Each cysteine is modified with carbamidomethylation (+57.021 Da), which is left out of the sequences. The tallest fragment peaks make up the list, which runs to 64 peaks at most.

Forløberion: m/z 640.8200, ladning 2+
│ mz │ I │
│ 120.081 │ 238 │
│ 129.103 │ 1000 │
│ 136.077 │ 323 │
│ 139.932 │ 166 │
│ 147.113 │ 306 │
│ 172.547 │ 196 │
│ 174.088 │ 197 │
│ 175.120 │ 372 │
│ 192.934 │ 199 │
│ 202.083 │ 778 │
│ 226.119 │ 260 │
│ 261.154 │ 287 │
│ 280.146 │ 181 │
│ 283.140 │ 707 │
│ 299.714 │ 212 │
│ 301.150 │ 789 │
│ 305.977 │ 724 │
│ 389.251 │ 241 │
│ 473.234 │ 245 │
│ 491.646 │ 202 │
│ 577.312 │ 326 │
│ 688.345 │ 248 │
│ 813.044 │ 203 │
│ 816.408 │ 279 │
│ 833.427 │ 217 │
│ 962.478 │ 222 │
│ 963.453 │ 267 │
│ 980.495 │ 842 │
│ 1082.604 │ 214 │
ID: NSVFQQGMKNK (highly likely)
PTMs: none
Calculated monoisotopic mass: 1279.6343 Da
Precursor error: -6.9 ppm
Backbone bonds with an ion: 7 of 10
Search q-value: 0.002
Annotated peaks: 120.08: imm. F, 129.10: y1-H2O+, 147.11: y1+, 174.09: a2+, 202.08: b2+, 261.15: y2+, 283.14: b3-H2O+, 301.15: b3+, 389.25: y3+, 577.31: y5+, 688.35: y6-NH3+, 816.41: y7-NH3+, 833.43: y7+, 980.50: y8+

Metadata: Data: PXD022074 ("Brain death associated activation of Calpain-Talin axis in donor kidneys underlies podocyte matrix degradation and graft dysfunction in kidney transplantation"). Sample from Homo sapiens. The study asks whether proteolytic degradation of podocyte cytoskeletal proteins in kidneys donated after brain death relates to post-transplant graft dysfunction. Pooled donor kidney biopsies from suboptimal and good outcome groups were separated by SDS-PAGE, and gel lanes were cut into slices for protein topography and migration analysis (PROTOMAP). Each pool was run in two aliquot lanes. Conditions of this sample: run type: fraction series; material: kidney cortex biopsy, pooled; fraction: gel slice 08. The protease here was trypsin. The measurements were made on Q Exactive HF.